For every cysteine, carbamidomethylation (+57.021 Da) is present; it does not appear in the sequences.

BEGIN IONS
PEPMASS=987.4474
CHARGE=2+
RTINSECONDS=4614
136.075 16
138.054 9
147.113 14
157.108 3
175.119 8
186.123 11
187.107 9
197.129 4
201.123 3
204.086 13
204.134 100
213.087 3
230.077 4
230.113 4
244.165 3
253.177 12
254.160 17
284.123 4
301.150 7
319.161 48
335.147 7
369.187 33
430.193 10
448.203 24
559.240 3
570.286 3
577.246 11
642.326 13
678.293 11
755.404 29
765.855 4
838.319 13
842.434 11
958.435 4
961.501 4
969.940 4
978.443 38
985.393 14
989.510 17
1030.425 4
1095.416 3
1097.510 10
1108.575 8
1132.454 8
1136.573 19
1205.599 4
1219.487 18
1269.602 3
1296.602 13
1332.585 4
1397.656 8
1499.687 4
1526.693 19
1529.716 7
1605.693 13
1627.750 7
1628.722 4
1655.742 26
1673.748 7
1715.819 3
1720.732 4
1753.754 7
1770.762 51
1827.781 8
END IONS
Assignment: RPDSSVISFFCTEEN[+0.9840]GK
ID confidence: secure
PTMs: deamidation on N15; Calculated monoisotopic mass: 1972.8837 Da; Error: -1.7 ppm; Share of listed intensity explained: 80%; Bond coverage: 13 of 16; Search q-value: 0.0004; Source protein: Uncharacterized protein (GL50803_0021628, A8BHN6); Residues: 343-359; Species: Giardia intestinalis; Observed mass: 1972.880 Da; Order not shown by the fragments: R1-P2, S4-V6
Fragment ions: {"y2": 204.134, "b15": 1770.762, "y3": 319.161, "parent-H2O++": 978.443, "b3": 369.187, "b7": 755.404, "b14": 1655.742, "y4": 448.203, "b10": 1136.573, "b13": 1526.693, "y10": 1219.487, "b2": 254.160, "b9": 989.510, "y1": 147.113, "y8": 985.393, "b6": 642.326, "y7": 838.319, "y14": 1605.693, "b11": 1296.602, "b8": 842.434, "y5": 577.246, "y6": 678.293, "y2-H2O": 186.123, "y4-H2O": 430.193, "y2-NH3": 187.107, "a10": 1108.575, "b12": 1397.656, "b16": 1827.781, "y9": 1132.454, "a14": 1627.750, "y3-H2O": 301.150, "y11": 1332.585, "y15": 1720.732, "internal-IS": 201.123, "y5-H2O": 559.240, "internal-PD": 213.087}

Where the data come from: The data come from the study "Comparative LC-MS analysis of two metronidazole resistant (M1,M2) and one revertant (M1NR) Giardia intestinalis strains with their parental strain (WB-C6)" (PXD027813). This one is from Giardia lamblia ATCC 50803. The sample: material: trophozoite cells; medium: TYI-S-33; strain: WB-C6; genotype: parental, metronidazole sensitive. The digest was prepared with trypsin. The peptide ions were fragmented by HCD; the mass spectrometer was Q Exactive Plus.